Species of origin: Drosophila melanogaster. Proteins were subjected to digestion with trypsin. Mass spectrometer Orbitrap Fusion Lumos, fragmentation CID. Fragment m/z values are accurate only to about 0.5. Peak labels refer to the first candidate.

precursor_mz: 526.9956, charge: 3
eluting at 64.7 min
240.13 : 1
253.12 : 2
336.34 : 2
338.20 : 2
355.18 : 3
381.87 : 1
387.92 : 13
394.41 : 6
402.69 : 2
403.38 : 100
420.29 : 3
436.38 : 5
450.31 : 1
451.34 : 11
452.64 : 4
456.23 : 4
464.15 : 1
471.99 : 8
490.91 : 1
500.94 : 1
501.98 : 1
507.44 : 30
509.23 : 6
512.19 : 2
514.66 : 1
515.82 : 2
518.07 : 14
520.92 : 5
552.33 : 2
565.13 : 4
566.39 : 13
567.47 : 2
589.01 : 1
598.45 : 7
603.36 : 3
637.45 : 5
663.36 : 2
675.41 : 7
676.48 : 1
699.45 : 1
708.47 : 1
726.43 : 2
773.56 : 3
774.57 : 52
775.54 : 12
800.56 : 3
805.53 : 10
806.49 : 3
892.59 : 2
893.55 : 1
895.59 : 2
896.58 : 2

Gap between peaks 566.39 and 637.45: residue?
A difference of 71.06 is observed; it matches alanine (A), residue mass 71.04.

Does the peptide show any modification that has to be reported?
Yes. Modification list: a TMTpro tag on the N-terminus and a TMTpro tag on K10.

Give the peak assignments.
ion	m/z
y1 +K(tmtpro)	451.34
y2 +D	566.39
y3 +A	637.45
y5 +PA	805.53
y5++	403.38
b4	675.41
b5 +V	774.57
b5++	387.92
b6++ +P	436.38
b7++ +A	471.99
b8++ +A	507.44
y5-H2O++	394.41
y2 isotope	567.47
b4 isotope	676.48
b5 isotope	775.54
y5 isotope	806.49

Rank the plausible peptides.
(tmtpro)-TLGVVPAADK(tmtpro) (confidence 0.99)

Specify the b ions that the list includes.
b4, b5, b6, b7 and b8.

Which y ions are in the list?
y1, y2, y3 and y5.

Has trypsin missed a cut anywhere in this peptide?
The peptide contains none.

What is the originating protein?
Large ribosomal subunit protein eL28 (RpL28, Q9VZS5), residues 52 to 61; it is shared, with other genes numbering 1.